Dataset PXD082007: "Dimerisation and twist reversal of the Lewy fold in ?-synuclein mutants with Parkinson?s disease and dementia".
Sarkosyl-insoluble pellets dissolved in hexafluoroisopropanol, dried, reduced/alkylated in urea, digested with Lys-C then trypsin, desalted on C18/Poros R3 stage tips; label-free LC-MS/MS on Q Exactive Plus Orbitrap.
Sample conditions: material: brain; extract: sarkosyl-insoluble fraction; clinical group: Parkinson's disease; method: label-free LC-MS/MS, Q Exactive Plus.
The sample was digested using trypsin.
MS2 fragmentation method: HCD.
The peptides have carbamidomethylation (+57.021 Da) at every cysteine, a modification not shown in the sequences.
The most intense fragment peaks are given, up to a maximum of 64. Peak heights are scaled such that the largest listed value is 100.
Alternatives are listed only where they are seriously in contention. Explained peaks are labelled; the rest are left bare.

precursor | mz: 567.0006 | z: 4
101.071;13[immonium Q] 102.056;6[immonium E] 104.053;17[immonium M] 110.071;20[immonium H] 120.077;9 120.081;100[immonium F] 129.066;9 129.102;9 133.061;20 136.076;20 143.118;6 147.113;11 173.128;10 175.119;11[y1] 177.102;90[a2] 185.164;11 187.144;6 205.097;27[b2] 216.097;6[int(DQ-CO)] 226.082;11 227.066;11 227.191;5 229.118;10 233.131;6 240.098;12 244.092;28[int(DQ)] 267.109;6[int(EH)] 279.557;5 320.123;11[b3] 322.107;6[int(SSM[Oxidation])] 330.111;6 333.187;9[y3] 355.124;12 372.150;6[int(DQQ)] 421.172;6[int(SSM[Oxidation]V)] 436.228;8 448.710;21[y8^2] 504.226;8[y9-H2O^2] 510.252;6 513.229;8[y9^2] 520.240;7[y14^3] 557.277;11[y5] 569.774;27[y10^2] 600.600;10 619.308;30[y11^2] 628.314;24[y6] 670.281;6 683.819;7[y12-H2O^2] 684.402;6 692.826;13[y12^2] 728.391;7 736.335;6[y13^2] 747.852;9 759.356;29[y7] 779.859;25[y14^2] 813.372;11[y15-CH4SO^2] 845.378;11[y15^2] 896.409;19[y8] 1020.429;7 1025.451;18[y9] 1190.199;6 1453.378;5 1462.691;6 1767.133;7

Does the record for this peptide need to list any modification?
Yep: oxidation on M9.

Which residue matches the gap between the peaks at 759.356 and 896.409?
The residue matching the gap of 137.053 is histidine (H), residue mass 137.059.

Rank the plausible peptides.
#1 GFDQQMSSM[Oxidation]VIEHMASHGTR | 99%

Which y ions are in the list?
y1, y3, y5, y6, y7, y8, y9, y10, y11, y12, y13, y14 and y15.

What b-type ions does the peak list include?
b2 and b3.

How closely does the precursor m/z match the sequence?
Calc. m/z 567.0016, error -1.7 ppm.

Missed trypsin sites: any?
Zero.